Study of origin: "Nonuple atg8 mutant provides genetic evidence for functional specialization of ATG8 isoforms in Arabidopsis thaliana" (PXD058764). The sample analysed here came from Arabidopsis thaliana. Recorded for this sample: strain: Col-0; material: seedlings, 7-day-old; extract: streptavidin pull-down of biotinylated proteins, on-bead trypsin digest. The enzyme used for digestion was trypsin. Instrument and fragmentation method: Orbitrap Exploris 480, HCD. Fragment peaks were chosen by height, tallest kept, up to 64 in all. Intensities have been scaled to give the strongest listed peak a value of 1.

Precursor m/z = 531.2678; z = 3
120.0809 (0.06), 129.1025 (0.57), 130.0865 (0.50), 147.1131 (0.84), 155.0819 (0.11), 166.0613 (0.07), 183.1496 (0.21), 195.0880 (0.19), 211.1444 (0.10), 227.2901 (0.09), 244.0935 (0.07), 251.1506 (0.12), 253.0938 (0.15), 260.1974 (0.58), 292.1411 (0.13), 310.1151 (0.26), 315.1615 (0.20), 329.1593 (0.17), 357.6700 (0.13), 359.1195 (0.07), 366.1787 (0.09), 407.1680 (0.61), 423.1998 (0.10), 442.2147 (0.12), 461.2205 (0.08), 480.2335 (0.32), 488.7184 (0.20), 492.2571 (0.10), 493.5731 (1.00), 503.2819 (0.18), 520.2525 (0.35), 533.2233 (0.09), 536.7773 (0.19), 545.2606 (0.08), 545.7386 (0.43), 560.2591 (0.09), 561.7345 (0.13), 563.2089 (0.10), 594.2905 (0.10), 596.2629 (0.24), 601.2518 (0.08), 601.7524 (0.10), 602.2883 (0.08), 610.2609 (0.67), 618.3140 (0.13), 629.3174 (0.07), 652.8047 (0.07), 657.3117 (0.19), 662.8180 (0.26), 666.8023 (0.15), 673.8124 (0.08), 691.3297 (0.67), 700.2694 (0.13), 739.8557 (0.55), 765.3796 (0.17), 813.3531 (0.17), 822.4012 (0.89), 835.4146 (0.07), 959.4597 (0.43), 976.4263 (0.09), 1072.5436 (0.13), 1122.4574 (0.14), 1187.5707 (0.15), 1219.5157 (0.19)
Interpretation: LPGHDIHGFDNEIK, very strong
Mods: none; Formula: C71H106N20O22; Calculated monoisotopic mass: 1590.7791 Da; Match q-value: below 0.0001; From protein: Probable disease resistance protein At5g45490 (At5g45490, Q9FHI7); Protein positions: 56-69; Stretches of unproven order: N11-E12
Fragment annotation: 120.0809 = imm(F), 129.1025 = y1-18, 130.0865 = y1-17, 147.1131 = y1, 155.0819 = PG internal, 183.1496 = a2, 195.0880 = GH internal, 211.1444 = b2, 244.0935 = NE internal, 251.1506 = IH internal, 253.0938 = HD internal, 260.1974 = y2, 292.1411 = PGH internal, 310.1151 = GHD internal, 359.1195 = DNE internal, 366.1787 = HDI internal, 407.1680 = PGHD internal, 423.1998 = GHDI internal, 442.2147 = y11^3, 461.2205 = y12^3, 480.2335 = y8^2, 492.2571 = a5, 493.5731 = y13^3, 503.2819 = y4, 520.2525 = b5, 536.7773 = y9^2, 545.2606 = b10^2, 594.2905 = y10^2, 618.3140 = y5, 657.3117 = PGHDIH internal, 662.8180 = y11^2, 666.8023 = b12^2, 691.3297 = y12^2, 739.8557 = y13^2, 765.3796 = y6, 822.4012 = y7, 959.4597 = y8, 1072.5436 = y9, 1187.5707 = y10